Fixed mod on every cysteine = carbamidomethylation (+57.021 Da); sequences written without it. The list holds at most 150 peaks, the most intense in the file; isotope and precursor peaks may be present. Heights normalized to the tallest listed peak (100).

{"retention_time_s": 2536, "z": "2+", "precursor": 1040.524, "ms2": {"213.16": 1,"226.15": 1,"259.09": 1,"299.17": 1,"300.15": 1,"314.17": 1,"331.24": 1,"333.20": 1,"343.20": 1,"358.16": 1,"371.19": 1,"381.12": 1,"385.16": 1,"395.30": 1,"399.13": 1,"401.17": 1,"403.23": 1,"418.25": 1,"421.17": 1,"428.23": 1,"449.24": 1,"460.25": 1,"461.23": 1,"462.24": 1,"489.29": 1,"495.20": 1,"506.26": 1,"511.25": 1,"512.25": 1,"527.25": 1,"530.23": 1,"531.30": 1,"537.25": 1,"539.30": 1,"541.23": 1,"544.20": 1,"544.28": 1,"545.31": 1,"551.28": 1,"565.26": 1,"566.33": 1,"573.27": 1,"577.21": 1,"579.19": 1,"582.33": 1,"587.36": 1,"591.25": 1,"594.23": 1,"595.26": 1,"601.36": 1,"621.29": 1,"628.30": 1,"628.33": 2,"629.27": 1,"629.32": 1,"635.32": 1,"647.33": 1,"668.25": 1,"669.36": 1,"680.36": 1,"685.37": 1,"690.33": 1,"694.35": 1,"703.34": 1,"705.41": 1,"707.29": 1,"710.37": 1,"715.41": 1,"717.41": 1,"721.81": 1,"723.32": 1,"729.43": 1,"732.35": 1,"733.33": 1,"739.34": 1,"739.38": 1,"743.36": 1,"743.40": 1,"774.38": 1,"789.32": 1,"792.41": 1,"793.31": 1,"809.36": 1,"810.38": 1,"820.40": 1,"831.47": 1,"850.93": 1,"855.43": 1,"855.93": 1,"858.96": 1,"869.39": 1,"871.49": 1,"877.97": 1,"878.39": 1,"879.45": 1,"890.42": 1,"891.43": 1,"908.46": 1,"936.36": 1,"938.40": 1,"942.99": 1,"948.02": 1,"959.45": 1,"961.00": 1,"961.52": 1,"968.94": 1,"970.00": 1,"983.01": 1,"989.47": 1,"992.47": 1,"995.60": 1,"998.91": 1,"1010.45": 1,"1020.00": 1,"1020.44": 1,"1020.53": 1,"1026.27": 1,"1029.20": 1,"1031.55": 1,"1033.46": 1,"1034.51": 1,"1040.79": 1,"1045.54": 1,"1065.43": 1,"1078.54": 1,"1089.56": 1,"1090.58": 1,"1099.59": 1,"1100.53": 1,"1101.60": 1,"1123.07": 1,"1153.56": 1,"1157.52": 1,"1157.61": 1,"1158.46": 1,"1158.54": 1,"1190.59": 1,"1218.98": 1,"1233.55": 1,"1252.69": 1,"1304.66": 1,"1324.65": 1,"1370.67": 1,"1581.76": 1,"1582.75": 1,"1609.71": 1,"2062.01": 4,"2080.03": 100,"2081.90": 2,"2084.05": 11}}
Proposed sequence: DALAKEDFTGAMTQLAELR
Confidence: weak
Runners-up: none
Precursor neutral mass: 2079.033 Da
Identified fragments: 601.36 = y5, 729.43 = y6, 961.52 = y8, 1089.56 = y10, 1581.76 = y14, 855.43 = y15++, 983.01 = y18++, 300.15 = b3, 371.19 = b4, 628.33 = b6, 743.36 = b7, 890.42 = b8, 1233.55 = b12-NH3, 343.20 = a4, 2080.03 = precursor, 855.93 = y15++ isotope

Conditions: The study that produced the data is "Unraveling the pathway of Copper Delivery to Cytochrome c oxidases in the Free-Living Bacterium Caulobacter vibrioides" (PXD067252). Organism: Caulobacter vibrioides NA1000. Recorded for this sample: strain: NA1000; material: whole cells. Protease for the digest: trypsin. Run on timsTOF Pro.